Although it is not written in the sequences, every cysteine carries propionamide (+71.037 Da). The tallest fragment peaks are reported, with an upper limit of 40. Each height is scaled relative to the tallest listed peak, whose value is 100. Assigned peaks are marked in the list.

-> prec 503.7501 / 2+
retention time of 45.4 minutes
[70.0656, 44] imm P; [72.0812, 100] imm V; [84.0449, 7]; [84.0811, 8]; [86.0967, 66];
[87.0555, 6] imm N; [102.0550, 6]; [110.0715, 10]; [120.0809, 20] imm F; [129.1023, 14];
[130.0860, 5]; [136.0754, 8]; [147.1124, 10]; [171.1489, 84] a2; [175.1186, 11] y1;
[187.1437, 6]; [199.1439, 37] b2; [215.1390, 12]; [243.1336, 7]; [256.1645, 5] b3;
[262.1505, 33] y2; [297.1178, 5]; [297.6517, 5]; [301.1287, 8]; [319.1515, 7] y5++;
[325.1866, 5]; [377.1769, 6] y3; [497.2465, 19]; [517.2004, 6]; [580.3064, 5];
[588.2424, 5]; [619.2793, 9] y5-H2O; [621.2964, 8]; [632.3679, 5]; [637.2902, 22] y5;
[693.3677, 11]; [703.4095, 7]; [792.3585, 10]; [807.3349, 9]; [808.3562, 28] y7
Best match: VVGNP(ox)FDSR (0.75)

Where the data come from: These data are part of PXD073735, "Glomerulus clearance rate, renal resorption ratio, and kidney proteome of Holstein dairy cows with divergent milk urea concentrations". Material from Bos taurus was analysed. Conditions of this sample: strain: German Holstein; material: kidney cortex and medulla; medium: total mixed ration, 15% crude protein. The digest was prepared with trypsin. MS instrument: Q Exactive HF.